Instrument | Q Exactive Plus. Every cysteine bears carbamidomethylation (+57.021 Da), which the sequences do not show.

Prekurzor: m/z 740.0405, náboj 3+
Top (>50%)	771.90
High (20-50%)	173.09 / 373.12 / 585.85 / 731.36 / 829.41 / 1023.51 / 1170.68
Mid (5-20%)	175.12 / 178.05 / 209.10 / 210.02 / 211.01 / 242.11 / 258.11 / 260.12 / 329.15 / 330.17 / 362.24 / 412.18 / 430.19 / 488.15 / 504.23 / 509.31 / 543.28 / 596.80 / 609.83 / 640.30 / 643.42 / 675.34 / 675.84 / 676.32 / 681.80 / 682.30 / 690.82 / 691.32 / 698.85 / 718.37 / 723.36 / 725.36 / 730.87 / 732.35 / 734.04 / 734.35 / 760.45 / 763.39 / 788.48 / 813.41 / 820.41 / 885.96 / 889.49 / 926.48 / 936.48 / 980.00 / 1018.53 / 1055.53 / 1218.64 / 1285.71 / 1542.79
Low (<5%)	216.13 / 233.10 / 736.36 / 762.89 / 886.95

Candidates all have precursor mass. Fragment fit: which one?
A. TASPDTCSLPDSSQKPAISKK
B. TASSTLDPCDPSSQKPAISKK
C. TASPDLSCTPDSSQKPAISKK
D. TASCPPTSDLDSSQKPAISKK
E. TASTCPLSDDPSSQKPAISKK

Candidate B, TASSTLDPCDPSSQKPAISKK.

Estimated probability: 99%
Peaks accounted for: [(362.24, "y3 +SKK"), (643.42, "y6 +PAI"), (1170.68, "y11"), (585.85, "y11++"), (1285.71, "y12 +D"), (1542.79, "y14 +PC"), (771.90, "y14++"), (829.41, "y15++ +D"), (885.96, "y16++ +L"), (936.48, "y17++ +T"), (980.00, "y18++ +S"), (1023.51, "y19++ +S"), (173.09, "b2 +TA"), (260.12, "b3 +S"), (762.89, "y14-H2O++"), (763.39, "y14-NH3++"), (820.41, "y15-H2O++"), (242.11, "b3-H2O"), (329.15, "b4-H2O"), (430.19, "b5-H2O"), (543.28, "b6-H2O"), (734.04, "parent-H2O+++"), (216.13, "internal SK"), (330.17, "internal TLD"), (373.12, "internal DPC"), (488.15, "internal DPCD")]